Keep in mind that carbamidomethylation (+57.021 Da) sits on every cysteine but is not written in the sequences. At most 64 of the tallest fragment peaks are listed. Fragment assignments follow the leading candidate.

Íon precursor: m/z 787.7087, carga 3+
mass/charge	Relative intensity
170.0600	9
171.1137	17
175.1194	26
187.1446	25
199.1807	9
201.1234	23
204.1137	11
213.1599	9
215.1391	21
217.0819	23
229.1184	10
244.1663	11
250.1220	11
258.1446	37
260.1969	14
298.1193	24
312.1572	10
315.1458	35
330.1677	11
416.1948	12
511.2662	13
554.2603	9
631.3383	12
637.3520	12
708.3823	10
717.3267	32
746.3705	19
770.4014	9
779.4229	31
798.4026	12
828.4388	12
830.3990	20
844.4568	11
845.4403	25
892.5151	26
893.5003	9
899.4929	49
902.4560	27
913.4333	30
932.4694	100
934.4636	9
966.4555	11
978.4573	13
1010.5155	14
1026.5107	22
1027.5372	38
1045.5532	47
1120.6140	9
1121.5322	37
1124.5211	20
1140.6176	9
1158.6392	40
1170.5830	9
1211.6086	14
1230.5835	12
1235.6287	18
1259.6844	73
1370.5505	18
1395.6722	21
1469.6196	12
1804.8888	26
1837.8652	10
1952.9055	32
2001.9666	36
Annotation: b2 at 171.1137 | y1 at 175.1194 | a3 at 244.1663 | y5 at 708.3823 | y6 at 779.4229 | y7 at 892.5151 | b9 at 966.4555 | y9 at 1120.6140 | y19(2+) at 1124.5211 | y10 at 1235.6287 | b12 at 1370.5505 | y11 at 1395.6722 | b13 at 1469.6196 | y15 at 1837.8652 | y16 at 1952.9055
Peptide: IGTHN(deam)GTFHCDEVLACFLLR [highly likely, 95%]
Modifications: deamidation on N5
Formula: C103H157N29O31S2
Intensity explained: 20%
Protein match: Myg1 exonuclease (myg1, A0A140LG01)

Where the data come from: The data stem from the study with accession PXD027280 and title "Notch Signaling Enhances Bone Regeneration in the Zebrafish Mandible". Sample species: Danio rerio. Conditions of this sample: material: regenerating mandible tissue. Proteins were cut into peptides with trypsin. MS/MS acquired on Q Exactive HF. Processing: isotope clusters collapsed and converted to charge 1; other peaks left as measured.